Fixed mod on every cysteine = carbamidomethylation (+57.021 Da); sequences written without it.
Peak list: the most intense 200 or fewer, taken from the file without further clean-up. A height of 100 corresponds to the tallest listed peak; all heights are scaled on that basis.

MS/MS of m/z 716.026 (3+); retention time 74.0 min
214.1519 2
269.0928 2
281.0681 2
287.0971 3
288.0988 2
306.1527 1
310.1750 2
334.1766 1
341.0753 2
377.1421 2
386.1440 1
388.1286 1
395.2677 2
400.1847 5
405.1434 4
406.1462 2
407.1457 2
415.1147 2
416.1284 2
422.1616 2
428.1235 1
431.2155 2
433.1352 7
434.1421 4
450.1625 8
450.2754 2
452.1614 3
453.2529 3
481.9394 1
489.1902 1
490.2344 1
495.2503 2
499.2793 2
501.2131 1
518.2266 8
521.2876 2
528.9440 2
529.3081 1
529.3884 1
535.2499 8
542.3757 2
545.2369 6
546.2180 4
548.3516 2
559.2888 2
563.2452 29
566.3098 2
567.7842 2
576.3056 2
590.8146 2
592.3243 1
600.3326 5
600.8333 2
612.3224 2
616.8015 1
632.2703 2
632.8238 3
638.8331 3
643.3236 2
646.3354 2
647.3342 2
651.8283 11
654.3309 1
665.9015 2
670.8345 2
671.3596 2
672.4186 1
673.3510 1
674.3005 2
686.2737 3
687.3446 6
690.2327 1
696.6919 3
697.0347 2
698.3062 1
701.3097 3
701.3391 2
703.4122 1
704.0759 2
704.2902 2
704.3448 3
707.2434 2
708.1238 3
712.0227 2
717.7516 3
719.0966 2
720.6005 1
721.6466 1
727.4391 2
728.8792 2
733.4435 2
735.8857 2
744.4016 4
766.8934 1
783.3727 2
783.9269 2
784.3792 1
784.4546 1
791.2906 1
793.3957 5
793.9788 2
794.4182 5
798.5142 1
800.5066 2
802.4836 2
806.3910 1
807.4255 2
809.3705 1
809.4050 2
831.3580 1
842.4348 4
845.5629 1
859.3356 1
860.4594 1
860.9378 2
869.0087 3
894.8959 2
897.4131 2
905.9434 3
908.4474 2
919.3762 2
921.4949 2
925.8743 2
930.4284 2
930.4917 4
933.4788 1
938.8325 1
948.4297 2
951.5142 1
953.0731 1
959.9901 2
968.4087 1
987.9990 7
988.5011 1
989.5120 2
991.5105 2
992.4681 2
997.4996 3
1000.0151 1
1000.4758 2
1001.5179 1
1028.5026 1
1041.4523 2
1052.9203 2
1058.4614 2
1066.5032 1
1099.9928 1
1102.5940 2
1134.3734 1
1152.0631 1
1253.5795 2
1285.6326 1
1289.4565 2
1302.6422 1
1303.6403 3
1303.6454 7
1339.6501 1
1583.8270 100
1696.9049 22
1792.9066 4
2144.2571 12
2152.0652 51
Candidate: GNDYLPLAPAHTLMN[Deamidated]GFSVK
Confidence: 45%
Annotated peaks: b3-H2O 269.0928 | b3 287.0971 | b3 iso1 288.0988 | internal-PAH 306.1527 | internal-FSV 334.1766 | internal-LPLA 395.2677 | b4-NH3 433.1352 | b4-NH3 iso1 434.1421 | b4 450.1625 | a5 535.2499 | b5-H2O 545.2369 | b5-NH3 546.2180 | b5 563.2452 | y10²⁺ 567.7842 | b12-H2O²⁺ 616.8015 | y12-NH3²⁺ 643.3236 | y12²⁺ 651.8283 | b13-H2O²⁺ 673.3510 | y13²⁺ 687.3446 | y7 783.3727 | y7 iso1 784.3792 | y17-H2O²⁺ 921.4949 | y17²⁺ 930.4917 | y18²⁺ 987.9990 | y18²⁺ iso1 988.5011 | y9 997.4996 | b19²⁺ 1000.4758 | y12-NH3 1285.6326 | y12 1302.6422 | y15 1583.8270 | y16 1696.9049

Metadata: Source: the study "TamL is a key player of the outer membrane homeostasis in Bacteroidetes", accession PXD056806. The origin of the sample is Flavobacterium johnsoniae. Sample conditions: medium: CYE medium. Proteolysis: trypsin. Acquisition instrument: timsTOF Pro.